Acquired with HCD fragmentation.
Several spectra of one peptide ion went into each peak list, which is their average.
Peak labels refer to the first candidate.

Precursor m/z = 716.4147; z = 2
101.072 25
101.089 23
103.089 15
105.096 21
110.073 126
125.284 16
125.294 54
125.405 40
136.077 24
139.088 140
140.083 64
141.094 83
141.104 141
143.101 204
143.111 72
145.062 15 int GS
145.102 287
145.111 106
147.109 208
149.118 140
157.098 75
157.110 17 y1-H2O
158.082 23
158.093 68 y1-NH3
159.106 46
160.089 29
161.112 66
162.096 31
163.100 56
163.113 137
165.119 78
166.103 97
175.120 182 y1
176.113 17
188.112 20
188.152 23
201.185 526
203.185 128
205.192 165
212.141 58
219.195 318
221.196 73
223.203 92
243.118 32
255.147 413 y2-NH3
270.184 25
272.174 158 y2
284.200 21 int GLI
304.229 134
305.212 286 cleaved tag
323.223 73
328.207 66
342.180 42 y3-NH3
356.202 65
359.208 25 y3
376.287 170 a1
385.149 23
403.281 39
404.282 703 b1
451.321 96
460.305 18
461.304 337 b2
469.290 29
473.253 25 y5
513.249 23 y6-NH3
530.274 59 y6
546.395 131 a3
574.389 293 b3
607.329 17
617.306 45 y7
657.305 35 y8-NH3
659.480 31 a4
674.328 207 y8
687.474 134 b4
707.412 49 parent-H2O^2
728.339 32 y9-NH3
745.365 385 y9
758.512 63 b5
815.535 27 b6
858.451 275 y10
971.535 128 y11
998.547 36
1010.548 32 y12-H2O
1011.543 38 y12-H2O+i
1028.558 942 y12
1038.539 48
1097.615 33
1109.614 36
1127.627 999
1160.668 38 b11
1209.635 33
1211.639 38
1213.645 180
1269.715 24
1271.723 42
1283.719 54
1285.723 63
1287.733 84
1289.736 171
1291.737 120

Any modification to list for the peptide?
Yes. Modification(s): an iTRAQ 8-plex tag on the N-terminus.

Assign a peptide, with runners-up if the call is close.
(itraq8)-VGLIAGSGGGSPR, very strong, 99%

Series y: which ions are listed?
y1, y2, y3, y5, y6, y7, y8, y9, y10, y11 and y12.